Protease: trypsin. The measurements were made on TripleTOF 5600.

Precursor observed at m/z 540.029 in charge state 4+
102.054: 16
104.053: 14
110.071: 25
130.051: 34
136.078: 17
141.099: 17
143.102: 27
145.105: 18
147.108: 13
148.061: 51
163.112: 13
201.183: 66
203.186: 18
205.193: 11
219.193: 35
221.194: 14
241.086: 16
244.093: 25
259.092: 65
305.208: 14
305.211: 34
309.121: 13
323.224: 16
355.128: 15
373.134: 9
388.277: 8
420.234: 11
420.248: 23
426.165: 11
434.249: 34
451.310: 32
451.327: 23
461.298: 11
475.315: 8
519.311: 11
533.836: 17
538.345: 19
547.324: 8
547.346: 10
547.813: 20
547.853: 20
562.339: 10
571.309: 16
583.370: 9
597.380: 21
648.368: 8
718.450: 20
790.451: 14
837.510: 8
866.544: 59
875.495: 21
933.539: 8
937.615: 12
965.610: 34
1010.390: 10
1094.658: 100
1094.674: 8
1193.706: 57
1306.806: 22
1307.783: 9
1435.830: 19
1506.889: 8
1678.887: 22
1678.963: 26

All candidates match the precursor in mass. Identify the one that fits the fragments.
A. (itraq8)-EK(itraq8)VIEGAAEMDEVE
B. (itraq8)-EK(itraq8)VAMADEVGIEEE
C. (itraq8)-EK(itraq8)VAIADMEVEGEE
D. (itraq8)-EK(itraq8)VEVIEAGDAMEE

Result: D, (itraq8)-EK(itraq8)VEVIEAGDAMEE. Count the b and y ions that match: 4 for A, 4 for B, 4 for C and 10 for D.

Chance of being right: 99%
Annotation:
ion	m/z
imm. E	102.054
imm. M	104.053
y1-H2O+	130.051
y1+	148.061
internal AGD	244.093
y2-H2O+	259.092
cleaved tag	305.211
internal EAGD	373.134
b1+	434.249
b5++	597.380
b2+	866.544
b11++	875.495
a3+	937.615
b3+	965.610
b4+	1094.674
b6+	1306.806
b8+	1506.889
b10+	1678.963